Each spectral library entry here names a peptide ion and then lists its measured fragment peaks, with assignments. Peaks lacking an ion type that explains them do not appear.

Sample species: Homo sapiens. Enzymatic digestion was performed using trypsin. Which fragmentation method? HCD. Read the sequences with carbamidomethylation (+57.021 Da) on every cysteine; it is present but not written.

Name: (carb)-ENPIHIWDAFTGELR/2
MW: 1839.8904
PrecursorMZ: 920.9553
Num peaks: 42
158.093 27 y1-NH3
173.056 127 b1
175.119 153 y1
183.149 174 internal PI-CO
211.144 28 internal PI
223.155 201 internal IH-CO
251.150 225 internal IH
271.178 28 y2-NH3
287.099 420 b2
288.203 242 y2
325.187 81 internal NPI
348.203 117 internal PIH
356.155 78 a3
367.125 77 b3-NH3
384.151 268 b3
437.230 36 internal HIW
461.288 51 internal PIHI
462.248 52 internal NPIH
469.241 113 a4
474.268 53 y4
480.206 57 b4-NH3
497.234 139 b4
552.258 46 internal HIWD
575.315 63 y5
606.300 93 a5
617.268 58 b5-NH3
634.293 281 b5
672.838 224 y11++
704.374 38 y6-H2O
722.382 62 y6
730.356 29 b6-NH3
747.378 89 b6
777.907 91 y13++
793.420 556 y7
908.447 238 y8
1048.490 33 b8
1077.508 37 y9-NH3
1094.526 999 y9
1207.610 621 y10
1344.669 583 y11
1457.760 87 y12
1554.814 61 y13
Estimated confidence: almost certain, 99%

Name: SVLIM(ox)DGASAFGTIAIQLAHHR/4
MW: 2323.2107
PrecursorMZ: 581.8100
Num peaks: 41
110.071 156 imm(H)
120.081 999 imm(F)
131.081 113 internal AS-CO
157.133 123 internal IA-CO
159.076 99 internal AS
159.113 759 a2
175.119 328 y1
177.102 187 internal FG-CO
185.128 39 internal IA
187.108 264 b2
187.144 140 internal TI-CO
199.180 193 internal LI-CO
205.097 168 internal FG
215.140 46 internal TI
227.175 40 internal LI
263.069 90 internal M(ox)D
288.133 38 internal SAF-H2O
300.191 201 b3
306.144 47 internal SAF
312.178 220 y2
320.091 79 internal M(ox)DG
343.198 82 internal GTIA
372.696 40 y6-NH3++
376.153 43 internal IM(ox)D
391.126 35 internal M(ox)DGA
413.278 34 b4
437.750 83 y7++
449.236 212 y3
473.272 143 y8++
520.274 252 y4
529.812 85 y9++
599.843 47 y11-H2O++
608.846 173 y11++
633.357 240 y5
682.377 113 y12++
744.396 48 y6-NH3
761.415 410 y6
874.508 277 y7
945.534 392 y8
1058.612 96 y9
1216.675 47 y11
Estimated confidence: almost certain, 99%